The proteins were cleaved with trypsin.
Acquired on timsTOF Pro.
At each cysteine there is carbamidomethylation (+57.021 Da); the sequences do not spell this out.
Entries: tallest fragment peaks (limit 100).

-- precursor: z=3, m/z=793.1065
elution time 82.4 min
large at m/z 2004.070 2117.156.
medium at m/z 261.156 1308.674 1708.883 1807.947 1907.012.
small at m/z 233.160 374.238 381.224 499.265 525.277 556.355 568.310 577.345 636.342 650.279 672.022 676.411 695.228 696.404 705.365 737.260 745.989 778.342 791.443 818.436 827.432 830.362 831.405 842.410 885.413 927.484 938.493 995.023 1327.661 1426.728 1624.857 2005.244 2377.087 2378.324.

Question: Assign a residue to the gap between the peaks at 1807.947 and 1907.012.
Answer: With a residue mass of 99.068, valine (V) matches the gap of 99.065.

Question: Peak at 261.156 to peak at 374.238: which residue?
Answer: The distance between the peaks is 113.082, which fits the residue mass of leucine or isoleucine (L/I), 113.084.

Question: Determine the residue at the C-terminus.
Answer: Residue: lysine (K).

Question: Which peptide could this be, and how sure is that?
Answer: FLLPVVGQSKPLCFDVPVPHK (prob. 0.99)

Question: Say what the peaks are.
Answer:
381.224	y3 +PHK
577.345	y5 +PV
676.411	y6 +V
791.443	y7 +D
1308.674	y11
1708.883	y15
1807.947	y16 +V
1907.012	y17 +V
2004.070	y18 +P
2117.156	y19 +L
261.156	b2 +FL
374.238	b3 +L
233.160	a2
499.265	internal KPLC
568.310	internal PVVGQS

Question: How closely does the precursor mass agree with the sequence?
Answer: Error -2.2 ppm vs. calculated m/z 793.1082.

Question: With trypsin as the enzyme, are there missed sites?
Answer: No missed sites.